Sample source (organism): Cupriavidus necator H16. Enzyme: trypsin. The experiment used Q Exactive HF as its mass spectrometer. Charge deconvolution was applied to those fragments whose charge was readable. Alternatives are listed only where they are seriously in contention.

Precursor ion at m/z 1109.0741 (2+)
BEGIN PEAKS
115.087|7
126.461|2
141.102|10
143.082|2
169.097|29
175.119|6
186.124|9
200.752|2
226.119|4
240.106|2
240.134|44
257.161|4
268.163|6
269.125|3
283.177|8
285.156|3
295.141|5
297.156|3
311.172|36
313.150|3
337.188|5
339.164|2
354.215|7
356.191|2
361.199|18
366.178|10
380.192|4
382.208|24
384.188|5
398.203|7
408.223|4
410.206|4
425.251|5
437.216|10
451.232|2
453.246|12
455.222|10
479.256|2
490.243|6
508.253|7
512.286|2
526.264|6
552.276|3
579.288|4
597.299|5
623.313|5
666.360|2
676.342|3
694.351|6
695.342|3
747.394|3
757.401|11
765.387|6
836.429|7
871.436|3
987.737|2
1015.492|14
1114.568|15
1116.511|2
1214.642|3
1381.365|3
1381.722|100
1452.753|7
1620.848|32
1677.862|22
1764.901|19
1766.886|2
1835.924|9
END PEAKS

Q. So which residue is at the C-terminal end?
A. Arginine, written R.

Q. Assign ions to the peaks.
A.
y1 175.119
y2 361.199
y3 490.243
y6 757.401
y7 871.436
y9 1015.492
y10 1114.568
y13 1381.722
y14 1452.753
y16 1620.848
y17 1677.862
y18 1764.901
y19 1835.924
b2 143.082
b3 240.134
b4 311.172
b5 382.208
b6 453.246
b8 597.299
b9 694.351
b10 765.387
b11 836.429
b8-H2O 579.288
b9-H2O 676.342
a2 115.087
a4 283.177
a5 354.215
a6 425.251
a9 666.360
int(AP-CO) 141.102
int(AP) 169.097
int(GPA) 226.119
int(GPAA) 297.156
int(ASGP) 313.150
int(PAAP) 337.188
int(PAAAS) 398.203
int(PAAPA) 408.223
int(PAAASG) 455.222

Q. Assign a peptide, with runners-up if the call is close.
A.
1. AAPAAASGPAAPAVVGSNPAVEWR | 99%

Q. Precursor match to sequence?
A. m/z (calc) = 1109.0742; error = -0.1 ppm.